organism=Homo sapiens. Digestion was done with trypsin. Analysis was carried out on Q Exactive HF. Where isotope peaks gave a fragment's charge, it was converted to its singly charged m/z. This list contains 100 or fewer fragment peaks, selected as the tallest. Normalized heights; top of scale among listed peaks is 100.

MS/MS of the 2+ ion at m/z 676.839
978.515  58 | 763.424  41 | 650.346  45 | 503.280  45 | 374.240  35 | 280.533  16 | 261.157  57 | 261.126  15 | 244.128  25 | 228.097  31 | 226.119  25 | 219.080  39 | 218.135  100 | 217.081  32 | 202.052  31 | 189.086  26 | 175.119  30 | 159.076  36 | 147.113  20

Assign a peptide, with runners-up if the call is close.
ASSESQIFELNK
Posterior probability: 0.99
Alternatives: none

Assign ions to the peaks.
y1 147.11
y2 261.16
y3 374.24
y4 503.28
y5 650.35
y6 763.42
y8 978.52
b2 159.08
y2-NH3 244.13
b3-H2O 228.10
int(SE-CO) 189.09
int(SE) 217.08

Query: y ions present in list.
y1, y2, y3, y4, y5, y6 and y8.